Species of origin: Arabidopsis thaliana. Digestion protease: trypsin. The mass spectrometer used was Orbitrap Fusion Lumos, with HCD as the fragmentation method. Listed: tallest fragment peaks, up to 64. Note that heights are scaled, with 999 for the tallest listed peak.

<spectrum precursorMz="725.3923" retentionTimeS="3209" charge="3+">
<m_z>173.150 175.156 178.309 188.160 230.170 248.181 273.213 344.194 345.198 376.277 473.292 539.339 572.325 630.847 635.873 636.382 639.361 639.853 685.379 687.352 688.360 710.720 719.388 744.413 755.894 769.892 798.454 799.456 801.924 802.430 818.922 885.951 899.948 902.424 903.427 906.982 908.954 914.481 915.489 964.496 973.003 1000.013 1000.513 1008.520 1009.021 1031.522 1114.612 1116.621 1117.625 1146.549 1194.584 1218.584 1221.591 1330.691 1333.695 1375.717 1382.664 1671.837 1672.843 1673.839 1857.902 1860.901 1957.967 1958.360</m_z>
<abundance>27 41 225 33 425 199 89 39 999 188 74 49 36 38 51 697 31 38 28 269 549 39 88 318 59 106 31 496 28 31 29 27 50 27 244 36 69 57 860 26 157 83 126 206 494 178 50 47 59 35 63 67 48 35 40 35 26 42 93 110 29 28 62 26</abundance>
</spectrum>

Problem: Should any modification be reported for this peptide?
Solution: Yes, it carries a TMT 6/10/11-plex tag on the N-terminus, deamidation on N1, a TMT 6/10/11-plex tag on K8 and a TMT 6/10/11-plex tag on K13.

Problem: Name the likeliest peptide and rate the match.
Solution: [TMT6plex]-N[Deamidated]GGIDTDK[TMT6plex]DYPYK[TMT6plex] (0.99)

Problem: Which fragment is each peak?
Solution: 230.170 cleaved tag | 345.198 b1 | 376.277 y1 | 473.292 DK[TMT6plex] internal | 539.339 y2 | 572.325 b4 | 630.847 b8++ | 685.379 y7-NH3++ | 687.352 b5 | 688.360 b9++ | 719.388 parent-H2O+++ | 744.413 y8++ | 769.892 b10++ | 799.456 y4 | 801.924 y9++ | 802.430 y9++ iso1 | 899.948 b12++ | 903.427 b7 | 906.982 y12-NH3++ | 914.481 y5 | 915.489 y12++ | 1375.717 b9

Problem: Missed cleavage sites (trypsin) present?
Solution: 1 (after K8).

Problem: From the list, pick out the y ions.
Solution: y1, y2, y4, y5, y8, y9 and y12.

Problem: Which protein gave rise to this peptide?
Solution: Cysteine proteinase RD21A (RD21A, P43297), residues 215 to 227; number of other genes with the same peptide: 2.

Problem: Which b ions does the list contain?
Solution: b1, b4, b5, b7, b8, b9, b10 and b12.